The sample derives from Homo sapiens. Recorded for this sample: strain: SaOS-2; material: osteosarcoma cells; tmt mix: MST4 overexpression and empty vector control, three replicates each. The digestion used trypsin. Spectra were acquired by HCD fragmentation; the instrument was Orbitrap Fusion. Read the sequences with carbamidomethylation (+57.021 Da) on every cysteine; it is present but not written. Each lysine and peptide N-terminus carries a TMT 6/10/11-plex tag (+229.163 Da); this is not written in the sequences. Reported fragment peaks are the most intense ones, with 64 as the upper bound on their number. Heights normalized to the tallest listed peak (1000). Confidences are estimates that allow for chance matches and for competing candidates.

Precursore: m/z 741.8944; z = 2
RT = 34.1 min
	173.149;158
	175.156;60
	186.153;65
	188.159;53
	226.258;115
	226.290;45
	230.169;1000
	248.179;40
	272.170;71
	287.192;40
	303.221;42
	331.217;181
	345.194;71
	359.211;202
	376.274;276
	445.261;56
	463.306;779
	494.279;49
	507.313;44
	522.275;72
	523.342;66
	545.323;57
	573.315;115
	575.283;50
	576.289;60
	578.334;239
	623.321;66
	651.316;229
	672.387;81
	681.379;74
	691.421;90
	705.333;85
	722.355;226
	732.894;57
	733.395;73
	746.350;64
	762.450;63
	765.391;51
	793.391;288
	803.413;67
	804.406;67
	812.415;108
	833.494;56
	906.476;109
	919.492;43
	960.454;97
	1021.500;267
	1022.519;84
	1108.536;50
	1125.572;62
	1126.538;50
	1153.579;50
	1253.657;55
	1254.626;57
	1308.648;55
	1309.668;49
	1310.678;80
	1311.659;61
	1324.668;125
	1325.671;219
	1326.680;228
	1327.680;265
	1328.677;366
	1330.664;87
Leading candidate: DQSGEVDFK
How sure: probable, 90%
Elemental formula: C59[13C]8H105N13[15N]2O22 | Theoretical neutral mass: 1481.7768 Da | Explained intensity: 23% | Backbone bonds with an ion: 4 of 8 | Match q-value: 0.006 | Protein match: Phosphorylase b kinase regulatory subunit alpha, skeletal muscle isoform (PHKA1, P46020) | Protein positions: 756-764 | Organism: Homo sapiens | Residues whose order the peaks leave open: Q2-E5, V6-D7
Ions assigned: 376.27 [y1], 523.34 [y2], 345.19 [b1], 746.35 [b5], 960.45 [b7], 906.48 [y6-NH3], 445.26 [a2], 732.89 [prec-H2O++], 230.17 [cleaved tag], 733.40 [prec-H2O++ M+1]